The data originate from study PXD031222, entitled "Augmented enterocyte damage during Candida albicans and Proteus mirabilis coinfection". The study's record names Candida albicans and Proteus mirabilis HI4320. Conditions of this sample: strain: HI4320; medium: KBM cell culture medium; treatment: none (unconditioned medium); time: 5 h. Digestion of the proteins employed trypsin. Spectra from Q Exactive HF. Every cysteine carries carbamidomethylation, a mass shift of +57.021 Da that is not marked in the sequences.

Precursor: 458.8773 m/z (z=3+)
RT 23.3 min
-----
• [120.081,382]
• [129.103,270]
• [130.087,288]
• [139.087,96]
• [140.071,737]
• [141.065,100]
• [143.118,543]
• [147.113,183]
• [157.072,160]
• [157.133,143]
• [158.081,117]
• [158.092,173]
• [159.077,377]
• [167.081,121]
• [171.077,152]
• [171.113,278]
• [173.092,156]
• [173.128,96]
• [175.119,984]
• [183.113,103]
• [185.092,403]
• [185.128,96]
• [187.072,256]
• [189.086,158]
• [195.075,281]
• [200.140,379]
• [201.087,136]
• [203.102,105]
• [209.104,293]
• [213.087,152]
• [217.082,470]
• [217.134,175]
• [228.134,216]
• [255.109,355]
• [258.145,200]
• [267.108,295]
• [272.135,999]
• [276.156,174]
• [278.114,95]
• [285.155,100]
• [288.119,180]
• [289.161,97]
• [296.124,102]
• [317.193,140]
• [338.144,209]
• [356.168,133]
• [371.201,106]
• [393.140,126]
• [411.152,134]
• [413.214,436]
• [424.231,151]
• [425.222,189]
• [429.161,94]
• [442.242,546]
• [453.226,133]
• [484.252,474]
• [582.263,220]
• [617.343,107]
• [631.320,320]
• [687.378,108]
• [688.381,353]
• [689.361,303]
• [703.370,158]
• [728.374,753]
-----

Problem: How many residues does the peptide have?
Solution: 12 amino acid residues.

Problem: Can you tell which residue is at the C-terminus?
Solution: Lysine (K)

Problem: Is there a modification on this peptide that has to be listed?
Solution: Nope.

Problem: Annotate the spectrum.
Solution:
- Imm-F, 120.08
- y1-H2O, 129.10
- y1-NH3, 130.09
- y1, 147.11
- a2, 203.10
- b2-H2O, 213.09
- y2-H2O, 258.15
- y2, 276.16
- TDA internal, 288.12
- AHE internal, 338.14
- y3, 413.21
- b4-H2O, 429.16
- PFAH internal, 453.23
- y4, 484.25
- PFAHE internal, 582.26
- y5, 631.32
- y6, 728.37

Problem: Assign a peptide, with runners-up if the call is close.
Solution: ETTDAEPFAHEK
Match probability: 99%
Other candidates: nothing close